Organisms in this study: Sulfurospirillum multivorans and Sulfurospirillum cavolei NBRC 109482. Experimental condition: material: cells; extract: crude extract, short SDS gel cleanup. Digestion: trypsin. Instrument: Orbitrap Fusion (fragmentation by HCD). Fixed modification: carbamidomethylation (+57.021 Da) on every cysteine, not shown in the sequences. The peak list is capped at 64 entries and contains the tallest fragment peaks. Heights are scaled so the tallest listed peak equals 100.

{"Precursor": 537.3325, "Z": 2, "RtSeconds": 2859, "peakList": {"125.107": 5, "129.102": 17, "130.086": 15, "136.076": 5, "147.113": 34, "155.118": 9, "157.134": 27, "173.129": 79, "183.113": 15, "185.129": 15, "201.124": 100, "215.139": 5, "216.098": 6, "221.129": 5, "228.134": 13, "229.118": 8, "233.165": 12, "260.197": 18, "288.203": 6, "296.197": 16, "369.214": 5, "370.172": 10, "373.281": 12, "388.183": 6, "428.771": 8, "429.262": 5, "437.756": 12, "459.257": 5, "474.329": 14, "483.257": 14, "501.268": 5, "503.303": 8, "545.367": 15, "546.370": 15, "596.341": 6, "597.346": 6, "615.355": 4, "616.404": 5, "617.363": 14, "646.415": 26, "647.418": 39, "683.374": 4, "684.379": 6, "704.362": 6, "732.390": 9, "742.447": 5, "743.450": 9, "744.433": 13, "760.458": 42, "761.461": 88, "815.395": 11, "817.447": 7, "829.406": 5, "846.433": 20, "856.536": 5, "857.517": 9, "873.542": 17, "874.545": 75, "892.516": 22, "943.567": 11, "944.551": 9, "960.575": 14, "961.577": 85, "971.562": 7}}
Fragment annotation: y1 +K 147.113, y2 +I 260.197, y3 +I 373.281, y4 +T 474.329, y5 +A 545.367, y6 +T 646.415, y7 +N 760.458, y8 +L 873.542, y9 +S 960.575, b2 +LS 201.124, y1-H2O 129.102, y1-NH3 130.086, y7-H2O 742.447, b2-H2O 183.113, b3-H2O 296.197, b7-H2O 683.374, a2 173.129, NTAT internal 388.183
Shortlist:
- LSLNTATIIK | 0.99
Modifications: none; Formula: C48H88N12O15; Calculated monoisotopic mass: 1072.6492 Da; Intensity explained: 40%; Bonds covered: 9 of 9; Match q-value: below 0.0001; Protein's organism: Sulfurospirillum multivorans; Observed mass: 1072.650 Da